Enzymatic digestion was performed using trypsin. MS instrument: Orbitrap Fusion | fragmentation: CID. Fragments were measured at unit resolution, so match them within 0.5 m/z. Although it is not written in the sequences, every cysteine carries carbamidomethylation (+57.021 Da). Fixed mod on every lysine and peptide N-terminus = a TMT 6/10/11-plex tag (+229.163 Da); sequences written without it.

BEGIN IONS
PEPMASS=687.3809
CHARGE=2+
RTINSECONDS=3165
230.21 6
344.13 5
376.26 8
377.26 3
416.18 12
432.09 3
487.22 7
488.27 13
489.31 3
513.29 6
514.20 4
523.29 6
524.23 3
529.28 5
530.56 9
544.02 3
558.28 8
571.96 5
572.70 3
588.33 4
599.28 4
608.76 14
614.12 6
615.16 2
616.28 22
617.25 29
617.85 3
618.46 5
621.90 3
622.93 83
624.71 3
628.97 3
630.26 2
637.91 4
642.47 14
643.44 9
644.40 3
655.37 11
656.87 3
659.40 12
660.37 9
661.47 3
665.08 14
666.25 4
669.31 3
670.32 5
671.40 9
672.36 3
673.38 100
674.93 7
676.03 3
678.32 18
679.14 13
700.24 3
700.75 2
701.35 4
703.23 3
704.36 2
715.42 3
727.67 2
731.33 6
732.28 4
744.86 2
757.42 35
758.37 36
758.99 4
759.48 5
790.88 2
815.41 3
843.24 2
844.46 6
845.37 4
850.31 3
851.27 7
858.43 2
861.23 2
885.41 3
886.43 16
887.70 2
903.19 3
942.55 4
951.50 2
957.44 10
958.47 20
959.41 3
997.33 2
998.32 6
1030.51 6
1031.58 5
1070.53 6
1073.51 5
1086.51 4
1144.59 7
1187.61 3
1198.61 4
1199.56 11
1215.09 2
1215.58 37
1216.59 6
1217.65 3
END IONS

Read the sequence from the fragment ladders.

Precursor record: m/z 687.3809 | charge 2+ | neutral mass 1372.747 Da.

y ladder, starting at 19.018 for water plus a proton, read from the C-terminus:
y? 488.27: +469.25 = residues left unassigned
y? 617.25: +128.98 = E
y? 958.47: +341.22 = residues left unassigned
y? 1073.51: +115.04 = D
How far from the last y ion to MH+? 300.24 = A with the terminal +229.16

b ladder (N-terminus first), start = proton (1.007):
b? 416.18: +415.17 = tentatively W, or A + D, or E + G, or S + V, after taking off the terminal +229.16, order unknown
b? 529.28: +113.10 = L/I
b? 642.47: +113.19 = L/I
b? 757.42: +114.95 = D
b? 886.43: +129.01 = E
b? 957.44: +71.01 = A
b? 1070.53: +113.09 = L/I
b? 1199.56: +129.03 = E
Gap between the last b ion and the whole peptide (MH+, less water): 156.18 = R

The peptide that matches is ADLLDEALER, with a calculated mass of 1372.740 Da. The masses do not tell L from I, so that choice is not read from the ladders.

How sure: very strong
Fragment matches:
mz,ion
416.18,b2
488.27,y4
489.31,y4 13C
529.28,b3
599.28,y5-H2O
617.25,y5
642.47,b4
678.32,precursor-H2O++
757.42,b5
858.43,a6
886.43,b6
957.44,b7
958.47,y8
959.41,y8 13C
1070.53,b8
1073.51,y9
1199.56,b9